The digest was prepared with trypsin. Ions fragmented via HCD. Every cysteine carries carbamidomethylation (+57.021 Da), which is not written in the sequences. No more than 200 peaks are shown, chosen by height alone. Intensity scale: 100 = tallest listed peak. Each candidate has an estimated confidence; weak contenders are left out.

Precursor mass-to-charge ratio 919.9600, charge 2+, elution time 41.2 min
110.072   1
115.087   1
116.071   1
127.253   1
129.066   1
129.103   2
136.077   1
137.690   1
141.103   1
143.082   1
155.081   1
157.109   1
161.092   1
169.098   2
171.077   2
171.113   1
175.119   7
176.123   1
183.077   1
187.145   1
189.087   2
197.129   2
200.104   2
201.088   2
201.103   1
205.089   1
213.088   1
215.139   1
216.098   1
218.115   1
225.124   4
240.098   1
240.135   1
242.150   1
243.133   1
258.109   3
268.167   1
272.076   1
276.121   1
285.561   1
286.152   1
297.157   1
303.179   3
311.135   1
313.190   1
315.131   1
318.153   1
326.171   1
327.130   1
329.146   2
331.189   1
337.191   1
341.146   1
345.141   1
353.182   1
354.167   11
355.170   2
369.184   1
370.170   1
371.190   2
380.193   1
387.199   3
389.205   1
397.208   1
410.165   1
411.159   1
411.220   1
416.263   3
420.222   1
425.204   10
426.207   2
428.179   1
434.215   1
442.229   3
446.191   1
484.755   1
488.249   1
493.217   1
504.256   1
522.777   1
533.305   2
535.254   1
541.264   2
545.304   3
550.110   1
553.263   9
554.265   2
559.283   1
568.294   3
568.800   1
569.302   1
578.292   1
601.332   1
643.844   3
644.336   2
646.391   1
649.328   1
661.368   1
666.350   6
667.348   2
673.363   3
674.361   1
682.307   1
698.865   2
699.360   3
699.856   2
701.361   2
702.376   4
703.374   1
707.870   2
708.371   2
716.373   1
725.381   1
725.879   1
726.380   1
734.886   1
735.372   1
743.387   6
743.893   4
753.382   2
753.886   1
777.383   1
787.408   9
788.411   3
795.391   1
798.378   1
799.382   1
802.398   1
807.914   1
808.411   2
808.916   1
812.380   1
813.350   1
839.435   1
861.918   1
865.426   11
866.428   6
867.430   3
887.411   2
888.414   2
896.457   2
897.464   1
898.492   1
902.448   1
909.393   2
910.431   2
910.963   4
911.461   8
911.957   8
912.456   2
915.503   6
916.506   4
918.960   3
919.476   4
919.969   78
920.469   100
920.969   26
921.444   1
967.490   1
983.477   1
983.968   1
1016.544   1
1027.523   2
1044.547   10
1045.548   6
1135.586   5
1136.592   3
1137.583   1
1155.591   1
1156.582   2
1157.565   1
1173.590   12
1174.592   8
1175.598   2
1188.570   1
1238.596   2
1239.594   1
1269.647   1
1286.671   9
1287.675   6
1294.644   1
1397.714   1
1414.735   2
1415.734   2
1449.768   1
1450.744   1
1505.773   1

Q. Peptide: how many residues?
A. 15 amino acid residues.

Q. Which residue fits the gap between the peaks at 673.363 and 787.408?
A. Taking the difference yields 114.045, in agreement with asparagine (N), residue mass 114.043.

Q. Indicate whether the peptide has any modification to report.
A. Yes. To be listed: cyclisation to pyroglutamate on the N-terminus.

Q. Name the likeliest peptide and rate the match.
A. (pyro)-QLEAQLEEKNQELQR
P(correct): 90%

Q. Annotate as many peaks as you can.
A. 175.119 y1, 303.179 y2, 416.263 y3, 545.304 y4, 673.363 y5, 787.408 y6, 915.503 y7, 1044.547 y8, 522.777 y8 2+, 1173.590 y9, 1286.671 y10, 643.844 y10 2+, 1414.735 y11, 707.870 y11 2+, 743.387 y12 2+, 807.914 y13 2+, 225.124 b2, 354.167 b3, 425.204 b4, 553.263 b5, 666.350 b6, 795.391 b7, 157.109 y1-H2O, 286.152 y2-NH3, 1027.523 y8-NH3, 578.292 y9-H2O 2+, 1269.647 y10-NH3, 1397.714 y11-NH3, 698.865 y11-H2O 2+, 699.360 y11-NH3 2+, 535.254 b5-H2O, 777.383 b7-H2O, 197.129 a2, 326.171 a3, 397.208 a4, 910.963 p-H2O 2+, 911.461 p-NH3 2+, 919.969 p 2+, 183.077 int(EA-H2O), 200.104 int(AQ), 201.088 int(EA), 215.139 int(LE-CO), 240.098 int(QE-H2O), 242.150 int(QL), 243.133 int(LE), 258.109 int(QE), 311.135 int(EAQ-H2O), 313.190 int(AQL), 329.146 int(EAQ), 442.229 int(LEAQ), 176.123 y1 13C, 355.170 b3 13C, 426.207 b4 13C, 554.265 b5 13C, 667.348 b6 13C, 674.361 y5 13C, 699.856 y11-NH3 2+ 13C, 708.371 y11 2+ 13C, 743.893 y12 2+ 13C, 788.411 y6 13C, 911.957 p-NH3 2+ 13C, 912.456 p-NH3 2+ 13C2, 916.506 y7 13C, 920.469 p 2+ 13C, 920.969 p 2+ 13C2, 1045.548 y8 13C, 1174.592 y9 13C, 1175.598 y9 13C2, 1287.675 y10 13C, 1415.734 y11 13C

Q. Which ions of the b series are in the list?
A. b2, b3, b4, b5, b6 and b7.

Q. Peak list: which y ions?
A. y1, y2, y3, y4, y5, y6, y7, y8, y9, y10, y11, y12 and y13.

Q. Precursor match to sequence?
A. The calculated m/z comes out at 919.9658, for an error of -6.3 ppm.